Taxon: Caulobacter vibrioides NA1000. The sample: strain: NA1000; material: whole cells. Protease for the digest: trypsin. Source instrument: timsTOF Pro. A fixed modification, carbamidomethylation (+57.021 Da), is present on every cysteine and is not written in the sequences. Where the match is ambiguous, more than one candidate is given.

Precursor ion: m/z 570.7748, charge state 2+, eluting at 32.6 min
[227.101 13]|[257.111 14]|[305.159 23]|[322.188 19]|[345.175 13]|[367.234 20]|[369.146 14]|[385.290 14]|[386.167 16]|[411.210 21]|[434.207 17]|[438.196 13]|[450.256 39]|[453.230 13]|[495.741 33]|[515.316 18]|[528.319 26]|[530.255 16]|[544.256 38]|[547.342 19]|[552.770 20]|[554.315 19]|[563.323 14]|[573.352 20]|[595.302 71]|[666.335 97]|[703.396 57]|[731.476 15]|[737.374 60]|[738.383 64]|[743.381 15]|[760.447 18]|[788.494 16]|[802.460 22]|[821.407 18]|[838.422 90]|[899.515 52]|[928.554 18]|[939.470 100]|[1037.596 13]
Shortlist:
* NSTTAASWFR: 0.99
Matched intensity: 41%; Source protein: Localization factor PodJL (podJ, B8GXA0); Protein positions: 813-822; Organism: Caulobacter vibrioides; Neutral mass: 1139.535 Da; Order not shown by the fragments: N1-S2, S7-W8, F9-R10
Peak annotations:
ion	m/z
y2	322.188
y4	595.302
y5	666.335
y6	737.374
y7	838.422
y8	939.470
y2-NH3	305.159
b4-H2O	386.167
int TTAA	345.175